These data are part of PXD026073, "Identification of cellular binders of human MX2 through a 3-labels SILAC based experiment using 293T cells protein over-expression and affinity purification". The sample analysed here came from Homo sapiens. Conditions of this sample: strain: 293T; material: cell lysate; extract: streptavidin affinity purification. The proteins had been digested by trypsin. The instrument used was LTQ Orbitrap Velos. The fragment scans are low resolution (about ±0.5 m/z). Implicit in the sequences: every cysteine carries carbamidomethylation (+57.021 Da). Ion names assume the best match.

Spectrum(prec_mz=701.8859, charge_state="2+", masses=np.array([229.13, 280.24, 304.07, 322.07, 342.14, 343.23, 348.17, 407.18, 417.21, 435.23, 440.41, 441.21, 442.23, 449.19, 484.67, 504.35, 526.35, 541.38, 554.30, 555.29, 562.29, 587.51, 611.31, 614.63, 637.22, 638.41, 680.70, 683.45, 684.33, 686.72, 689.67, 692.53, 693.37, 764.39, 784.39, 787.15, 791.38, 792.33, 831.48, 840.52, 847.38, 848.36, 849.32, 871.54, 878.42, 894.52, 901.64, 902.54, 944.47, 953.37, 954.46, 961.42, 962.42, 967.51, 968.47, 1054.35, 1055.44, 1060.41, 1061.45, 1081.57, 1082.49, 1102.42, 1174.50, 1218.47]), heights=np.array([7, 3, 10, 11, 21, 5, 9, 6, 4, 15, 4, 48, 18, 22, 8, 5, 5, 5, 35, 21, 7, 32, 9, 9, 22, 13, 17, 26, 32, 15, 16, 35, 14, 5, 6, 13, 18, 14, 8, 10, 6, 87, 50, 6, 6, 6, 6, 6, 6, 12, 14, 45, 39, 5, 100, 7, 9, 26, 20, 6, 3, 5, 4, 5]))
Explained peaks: 968.47 y8 | 692.53 p-18^2+ | 435.23 b4 | 322.07 b3 | 304.07 b3-18 | 871.54 y7 | 407.18 a4 | 784.39 y6 | 1081.57 y9 | 764.39 b7-18 | 504.35 a5 | 541.38 y9^2+ | 417.21 b4-18 | 280.24 y2 | 1082.49 y9 isotope
Likeliest peptide: SSFLPSYIIDVR[Label:13C(6)] (99%)
Elemental formula: C59[13C]6H101N15O19
Precursor error: -1.9 ppm
Share of listed intensity explained: 21%
Backbone bonds with an ion: 5 of 11
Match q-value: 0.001
Protein: Cleavage and polyadenylation specificity factor subunit 1 (CPSF1, Q10570)
Organism: Homo sapiens
Precursor neutral mass: 1401.757 Da